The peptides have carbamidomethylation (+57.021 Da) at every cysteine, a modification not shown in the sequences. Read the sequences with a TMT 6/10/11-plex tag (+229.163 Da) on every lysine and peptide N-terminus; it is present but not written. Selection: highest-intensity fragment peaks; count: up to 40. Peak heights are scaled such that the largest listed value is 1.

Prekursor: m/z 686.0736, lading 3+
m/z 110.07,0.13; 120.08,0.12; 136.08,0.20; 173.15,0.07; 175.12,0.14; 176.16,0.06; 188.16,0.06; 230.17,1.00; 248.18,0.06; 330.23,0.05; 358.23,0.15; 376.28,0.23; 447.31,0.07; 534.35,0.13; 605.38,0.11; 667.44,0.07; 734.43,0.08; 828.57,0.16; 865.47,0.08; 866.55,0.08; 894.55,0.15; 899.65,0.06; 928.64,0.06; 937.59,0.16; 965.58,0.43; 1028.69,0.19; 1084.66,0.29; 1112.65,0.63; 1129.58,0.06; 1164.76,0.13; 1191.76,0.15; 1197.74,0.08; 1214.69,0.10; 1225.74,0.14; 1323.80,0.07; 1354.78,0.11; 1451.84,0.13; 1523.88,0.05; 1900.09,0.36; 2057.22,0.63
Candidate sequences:
- QLKVTYMEASAK [0.99]
Mods: only the fixed ones
Formula: C84[13C]12H161N18[15N]3O25S
Share of listed intensity explained: 39%
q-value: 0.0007
Protein: Ras-related protein R-Ras2 (RRAS2, P62070)
Protein's organism: Homo sapiens
Residues whose order the peaks leave open: L2-K3
Peak annotations: 136.08 = immonium Y, 230.17 = tag ion, 330.23 = a1+, 358.23 = b1+, 376.28 = y1+, 447.31 = y2+, 534.35 = y3+, 605.38 = y4+, 734.43 = y5+, 828.57 = b3+, 865.47 = y6+, 1028.69 = b5+, 1129.58 = y8+, 1191.76 = b6+, 1451.84 = b8+

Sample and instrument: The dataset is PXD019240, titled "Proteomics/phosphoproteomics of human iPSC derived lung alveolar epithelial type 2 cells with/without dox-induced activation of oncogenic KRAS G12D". Organism(s): Homo sapiens. Recorded for this sample: strain: iPSC line with NKX2-1 GFP and SFTPC tdTomato reporters; material: iPSC-derived alveolar epithelial type 2 cells; genotype: doxycycline-inducible KRAS G12D in AAVS1; extract: whole proteome; tmt mix: doxycycline vs vehicle. The sample was digested using trypsin. Spectrometer: Q Exactive HF-X. Charge deconvolution was applied to those fragments whose charge was readable.